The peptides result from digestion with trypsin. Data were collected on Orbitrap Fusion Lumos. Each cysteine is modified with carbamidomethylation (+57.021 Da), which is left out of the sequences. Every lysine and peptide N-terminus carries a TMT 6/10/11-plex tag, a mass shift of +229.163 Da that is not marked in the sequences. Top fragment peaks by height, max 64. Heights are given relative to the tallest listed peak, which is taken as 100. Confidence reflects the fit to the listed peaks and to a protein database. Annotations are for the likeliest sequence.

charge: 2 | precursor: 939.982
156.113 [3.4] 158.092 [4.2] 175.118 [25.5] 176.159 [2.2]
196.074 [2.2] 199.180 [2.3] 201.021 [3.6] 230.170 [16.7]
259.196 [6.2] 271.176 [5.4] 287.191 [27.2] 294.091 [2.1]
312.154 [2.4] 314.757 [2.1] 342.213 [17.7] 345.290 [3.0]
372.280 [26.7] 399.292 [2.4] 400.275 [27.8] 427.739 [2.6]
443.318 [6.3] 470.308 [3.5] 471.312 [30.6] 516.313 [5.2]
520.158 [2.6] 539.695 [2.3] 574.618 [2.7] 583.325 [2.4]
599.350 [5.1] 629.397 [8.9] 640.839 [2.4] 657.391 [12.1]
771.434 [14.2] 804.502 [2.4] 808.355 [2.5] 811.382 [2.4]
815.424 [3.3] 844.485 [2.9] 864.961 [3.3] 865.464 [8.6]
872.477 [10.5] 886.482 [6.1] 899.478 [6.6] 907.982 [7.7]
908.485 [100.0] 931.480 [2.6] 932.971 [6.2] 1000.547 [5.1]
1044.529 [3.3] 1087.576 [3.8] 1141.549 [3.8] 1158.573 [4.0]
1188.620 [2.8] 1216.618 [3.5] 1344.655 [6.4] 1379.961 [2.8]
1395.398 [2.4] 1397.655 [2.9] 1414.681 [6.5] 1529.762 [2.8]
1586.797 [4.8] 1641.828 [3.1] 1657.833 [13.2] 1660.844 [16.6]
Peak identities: 175.118 -> y1 +R, 516.313 -> y4 +DLL, 287.191 -> b1 +G, 400.275 -> b2 +I, 471.312 -> b3 +A, 657.391 -> b4 +W, 771.434 -> b5 +N, 872.477 -> b6 +T, 1000.547 -> b7 +Q, 1087.576 -> b8 +S, 1216.618 -> b9 +E, 158.092 -> y1-NH3, 271.176 -> y2-NH3, 599.350 -> y5-CH4SO, 815.424 -> y7-CH4SO, 1044.529 -> y9-CH4SO, 1158.573 -> y10-CH4SO, 1344.655 -> y11-CH4SO, 1414.681 -> b11-CH4SO, 259.196 -> a1, 372.280 -> a2, 443.318 -> a3, 629.397 -> a4, 844.485 -> a6, 1188.620 -> a9, 907.982 -> p-CH4SO++, 230.170 -> tag ion
Proposed sequence: GIAWNTQSEM(ox)DLLR
Match confidence: 0.99
Theoretical neutral mass: 1877.9508 Da
Matched intensity: 53%
Cleavages seen: 11 of 13
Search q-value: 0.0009
Neutral mass: 1877.949 Da